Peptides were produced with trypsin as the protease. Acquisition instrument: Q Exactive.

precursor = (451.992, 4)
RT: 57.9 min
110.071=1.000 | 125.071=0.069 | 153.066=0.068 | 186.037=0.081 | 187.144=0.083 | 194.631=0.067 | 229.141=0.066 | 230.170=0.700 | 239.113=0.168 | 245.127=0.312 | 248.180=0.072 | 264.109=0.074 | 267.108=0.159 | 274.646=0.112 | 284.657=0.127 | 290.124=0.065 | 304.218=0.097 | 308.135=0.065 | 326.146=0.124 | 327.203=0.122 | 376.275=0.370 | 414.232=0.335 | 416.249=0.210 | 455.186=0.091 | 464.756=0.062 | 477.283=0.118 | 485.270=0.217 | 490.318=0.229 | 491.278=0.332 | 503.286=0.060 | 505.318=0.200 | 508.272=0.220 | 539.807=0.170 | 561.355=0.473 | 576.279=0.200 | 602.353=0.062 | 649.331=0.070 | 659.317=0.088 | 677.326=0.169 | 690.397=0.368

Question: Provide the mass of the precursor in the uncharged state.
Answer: The neutral mass is 1803.939 Da, from (m/z − 1.00728) × 4.

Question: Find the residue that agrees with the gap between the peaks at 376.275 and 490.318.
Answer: The gap amounts to 114.043; the matching residue is asparagine (N) at residue mass 114.043.

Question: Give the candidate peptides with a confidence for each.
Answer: (tmt)-WC(cam)TISTHEANK(tmt)
ID confidence: firm
Could also be: none

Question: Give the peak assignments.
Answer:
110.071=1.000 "imm. H" | 125.071=0.069 "unknown" | 153.066=0.068 "unknown" | 186.037=0.081 "unknown" | 187.144=0.083 "unknown" | 194.631=0.067 "unknown" | 229.141=0.066 "unknown" | 230.170=0.700 "tag ion" | 239.113=0.168 "internal-TH" | 245.127=0.312 "unknown" | 248.180=0.072 "unknown" | 264.109=0.074 "unknown" | 267.108=0.159 "internal-HE" | 274.646=0.112 "unknown" | 284.657=0.127 "unknown" | 290.124=0.065 "unknown" | 304.218=0.097 "unknown" | 308.135=0.065 "internal-STH-H2O" | 326.146=0.124 "internal-STH" | 327.203=0.122 "unknown" | 376.275=0.370 "y1" | 414.232=0.335 "y5++" | 416.249=0.210 "b1" | 455.186=0.091 "internal-STHE" | 464.756=0.062 "y6++" | 477.283=0.118 "unknown" | 485.270=0.217 "unknown" | 490.318=0.229 "y2" | 491.278=0.332 "unknown" | 503.286=0.060 "unknown" | 505.318=0.200 "unknown" | 508.272=0.220 "y7++" | 539.807=0.170 "unknown" | 561.355=0.473 "y3" | 576.279=0.200 "b2" | 602.353=0.062 "unknown" | 649.331=0.070 "a3" | 659.317=0.088 "b3-H2O" | 677.326=0.169 "b3" | 690.397=0.368 "y4"

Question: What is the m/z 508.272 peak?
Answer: mz=508.272; ion=y7++; description=the last 7 residues (STHEANK), charge 2+

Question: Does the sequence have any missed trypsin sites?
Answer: None present.

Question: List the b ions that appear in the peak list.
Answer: b1, b2 and b3.

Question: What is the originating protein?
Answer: Serotransferrin (TF, Q29443), residues 27 to 37.